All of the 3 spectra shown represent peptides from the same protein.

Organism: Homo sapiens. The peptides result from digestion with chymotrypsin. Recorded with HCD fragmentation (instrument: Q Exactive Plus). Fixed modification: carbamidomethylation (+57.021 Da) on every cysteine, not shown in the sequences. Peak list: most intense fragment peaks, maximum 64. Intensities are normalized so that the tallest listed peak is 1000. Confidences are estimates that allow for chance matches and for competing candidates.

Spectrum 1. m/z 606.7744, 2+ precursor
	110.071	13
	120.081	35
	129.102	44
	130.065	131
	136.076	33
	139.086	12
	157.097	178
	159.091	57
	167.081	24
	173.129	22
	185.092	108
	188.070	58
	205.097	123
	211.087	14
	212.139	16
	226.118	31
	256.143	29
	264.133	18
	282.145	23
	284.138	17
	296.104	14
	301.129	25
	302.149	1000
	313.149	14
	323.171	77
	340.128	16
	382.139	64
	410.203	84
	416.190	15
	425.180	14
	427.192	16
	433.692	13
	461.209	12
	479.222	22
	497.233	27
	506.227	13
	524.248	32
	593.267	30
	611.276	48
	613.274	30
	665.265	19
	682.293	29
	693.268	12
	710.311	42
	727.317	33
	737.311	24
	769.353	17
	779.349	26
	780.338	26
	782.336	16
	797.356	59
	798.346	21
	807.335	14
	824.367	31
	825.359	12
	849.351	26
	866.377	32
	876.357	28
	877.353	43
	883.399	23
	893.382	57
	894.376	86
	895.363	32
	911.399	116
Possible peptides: {"SPPQSNWNPW": "firm"}
Fragment matches: y1 = 205.097 | y2 = 302.149 | y3 = 416.190 | b2 = 185.092 | b3 = 282.145 | b4 = 410.203 | b5 = 497.233 | b6 = 611.276 | b7 = 797.356 | b8 = 911.399 | y2-18 = 284.138 | b2-18 = 167.081 | b3-18 = 264.133 | b5-18 = 479.222 | b6-18 = 593.267 | b7-18 = 779.349 | b8-18 = 893.382 | b8-17 = 894.376 | a2 = 157.097 | a8 = 883.399 | internal-PQ = 226.118 | internal-NW = 301.129 | internal-PQS = 313.149 | internal-PPQ = 323.171 | internal-PQSN = 427.192 | internal-PPQSN = 524.248 | internal-PQSNW = 613.274 | internal-PQSNWN = 727.317 | immonium W = 159.091

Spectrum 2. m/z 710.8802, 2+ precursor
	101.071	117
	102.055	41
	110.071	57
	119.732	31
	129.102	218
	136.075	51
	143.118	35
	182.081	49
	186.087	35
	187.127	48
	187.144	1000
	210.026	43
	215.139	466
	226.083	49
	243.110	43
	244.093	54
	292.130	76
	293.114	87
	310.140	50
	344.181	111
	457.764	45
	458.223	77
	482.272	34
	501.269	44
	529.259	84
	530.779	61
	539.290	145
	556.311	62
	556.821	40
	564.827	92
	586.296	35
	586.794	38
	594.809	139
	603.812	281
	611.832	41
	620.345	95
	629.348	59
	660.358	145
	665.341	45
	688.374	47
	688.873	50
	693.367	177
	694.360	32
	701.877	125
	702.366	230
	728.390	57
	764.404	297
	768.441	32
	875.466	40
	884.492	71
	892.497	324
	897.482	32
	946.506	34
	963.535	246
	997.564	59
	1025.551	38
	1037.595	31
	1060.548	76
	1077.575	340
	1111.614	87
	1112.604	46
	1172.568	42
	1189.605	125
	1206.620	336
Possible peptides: {"TLENAKARLNQY": "firm"}
Fragment matches: y1 = 182.081 | y2 = 310.140 | y5 = 693.367 | y6 = 764.404 | y7 = 892.497 | y8 = 963.535 | y8^2 = 482.272 | y9 = 1077.575 | y9^2 = 539.290 | y10 = 1206.620 | y10^2 = 603.812 | y11^2 = 660.358 | b2 = 215.139 | b3 = 344.181 | b4 = 458.223 | b5 = 529.259 | b7 = 728.390 | b8 = 884.492 | b9 = 997.564 | b10 = 1111.614 | b10^2 = 556.311 | b11^2 = 620.345 | y2-18 = 292.130 | y2-17 = 293.114 | y7-17 = 875.466 | y8-17 = 946.506 | y9-17 = 1060.548 | y9-17^2 = 530.779 | y10-17 = 1189.605 | y10-18^2 = 594.809 | b11-17^2 = 611.832 | a2 = 187.144 | a5 = 501.269 | precursor-18^2 = 701.877 | precursor-17^2 = 702.366 | internal-NA = 186.087 | internal-EN-18 = 226.083 | internal-NQ = 243.110 | internal-EN = 244.093 | immonium Q = 101.071 | immonium E = 102.055 | immonium Y = 136.075

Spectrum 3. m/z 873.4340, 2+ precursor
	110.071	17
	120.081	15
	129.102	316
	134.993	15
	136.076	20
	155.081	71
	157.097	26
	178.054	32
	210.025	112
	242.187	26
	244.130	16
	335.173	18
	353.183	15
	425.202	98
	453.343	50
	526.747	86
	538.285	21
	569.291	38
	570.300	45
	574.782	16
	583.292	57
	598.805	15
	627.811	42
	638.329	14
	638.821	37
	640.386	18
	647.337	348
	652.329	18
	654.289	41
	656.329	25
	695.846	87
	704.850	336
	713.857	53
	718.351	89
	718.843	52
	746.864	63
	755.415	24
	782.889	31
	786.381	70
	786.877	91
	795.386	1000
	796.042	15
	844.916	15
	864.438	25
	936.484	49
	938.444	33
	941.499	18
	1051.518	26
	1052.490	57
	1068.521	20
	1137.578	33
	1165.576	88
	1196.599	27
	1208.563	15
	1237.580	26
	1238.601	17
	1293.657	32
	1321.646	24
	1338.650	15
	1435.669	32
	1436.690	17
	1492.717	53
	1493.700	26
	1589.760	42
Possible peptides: {"GVPGPTWDRGANLKDY": "firm"}
Fragment matches: y3 = 425.202 | y4 = 538.285 | y5 = 652.329 | y8 = 936.484 | y9 = 1051.518 | y10 = 1237.580 | y11 = 1338.650 | y12 = 1435.669 | y12^2 = 718.351 | y13 = 1492.717 | y13^2 = 746.864 | y14 = 1589.760 | y14^2 = 795.386 | y15^2 = 844.916 | b2 = 157.097 | b12 = 1208.563 | b13 = 1321.646 | b15^2 = 782.889 | y14-18^2 = 786.381 | y14-17^2 = 786.877 | a2 = 129.102 | a13 = 1293.657 | precursor-18^2 = 864.438 | internal-PG = 155.081 | internal-LK = 242.187 | internal-KD = 244.130 | internal-PGPT = 353.183 | internal-PGPTWD = 654.289 | immonium Y = 136.076

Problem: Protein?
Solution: ATP-dependent RNA helicase A (DHX9, Q08211).

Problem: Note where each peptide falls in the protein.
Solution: GVPGPTWDRGANLKDY (133-148), TLENAKARLNQY (177-188), SPPQSNWNPW (333-342).

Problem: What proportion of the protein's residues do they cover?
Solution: Residues covered: 38; residues in the protein: 1270; coverage: 3%.